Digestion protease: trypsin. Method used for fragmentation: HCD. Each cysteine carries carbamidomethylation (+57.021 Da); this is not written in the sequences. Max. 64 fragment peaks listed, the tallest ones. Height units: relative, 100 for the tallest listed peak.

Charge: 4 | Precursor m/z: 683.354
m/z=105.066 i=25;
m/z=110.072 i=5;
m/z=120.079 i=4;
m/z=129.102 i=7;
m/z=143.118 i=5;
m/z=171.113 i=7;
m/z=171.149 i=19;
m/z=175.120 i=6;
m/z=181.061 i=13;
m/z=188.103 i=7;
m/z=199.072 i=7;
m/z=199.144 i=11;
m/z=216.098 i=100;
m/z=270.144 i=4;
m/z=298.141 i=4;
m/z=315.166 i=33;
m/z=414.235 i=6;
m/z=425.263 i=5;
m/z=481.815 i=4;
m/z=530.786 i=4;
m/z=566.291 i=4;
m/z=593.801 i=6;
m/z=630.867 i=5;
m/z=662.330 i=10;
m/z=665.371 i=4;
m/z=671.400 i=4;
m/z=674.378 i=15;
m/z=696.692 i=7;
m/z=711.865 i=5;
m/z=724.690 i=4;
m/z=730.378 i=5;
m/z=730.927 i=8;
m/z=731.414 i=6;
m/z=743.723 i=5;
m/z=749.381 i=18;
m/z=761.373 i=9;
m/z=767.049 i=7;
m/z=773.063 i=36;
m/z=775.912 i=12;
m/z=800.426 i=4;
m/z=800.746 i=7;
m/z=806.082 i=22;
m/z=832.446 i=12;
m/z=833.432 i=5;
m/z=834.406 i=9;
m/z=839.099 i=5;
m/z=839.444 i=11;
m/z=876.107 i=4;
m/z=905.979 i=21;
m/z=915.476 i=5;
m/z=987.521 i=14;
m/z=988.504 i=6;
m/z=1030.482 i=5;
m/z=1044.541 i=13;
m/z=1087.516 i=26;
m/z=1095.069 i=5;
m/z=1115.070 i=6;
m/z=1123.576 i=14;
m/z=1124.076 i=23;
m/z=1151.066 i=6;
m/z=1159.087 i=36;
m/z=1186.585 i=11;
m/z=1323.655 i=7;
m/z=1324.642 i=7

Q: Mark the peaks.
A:
b2: 216.10
y20^2+: 1159.09
y20^3+: 773.06
b3: 315.17
y9: 1087.52
y19^2+ 13C: 1124.08
y21^3+: 806.08
y15^2+: 905.98
internal-VV-CO: 171.15
y19^3+: 749.38
y16^2+: 987.52
y19^2+: 1123.58
y17^2+: 1044.54
y14^2+: 832.45
y13^2+: 775.91
internal-VV: 199.14
y10: 1186.59
y11^2+: 662.33
y11: 1323.66
b2-NH3: 199.07
internal-VA: 171.11
y17^3+: 696.69
a2: 188.10
b4: 414.24
y10^2+: 593.80
y1: 175.12
y19-NH3^2+: 1115.07
y22^3+: 839.10
y7: 915.48
y8: 1030.48
imm(H): 110.07
y18^3+: 730.38
y18^2+: 1095.07
y3: 425.26
internal-VA-CO: 143.12
y12^2+: 711.87
imm(F): 120.08
y5: 671.40
b3-NH3: 298.14

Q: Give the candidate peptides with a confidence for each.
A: SQVVAGTNYFIKVHVGDEDFVHLR
ID confidence: 99%
Lower-ranked matches: none in contention

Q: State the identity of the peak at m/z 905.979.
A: The identity of the m/z 905.979 peak is y15^2+: the last 15 residues (FIKVHVGDEDFVHLR), charge 2+.

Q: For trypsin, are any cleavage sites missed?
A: The chain stayed uncut after K12, which makes 1.

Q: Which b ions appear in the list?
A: b2, b3 and b4.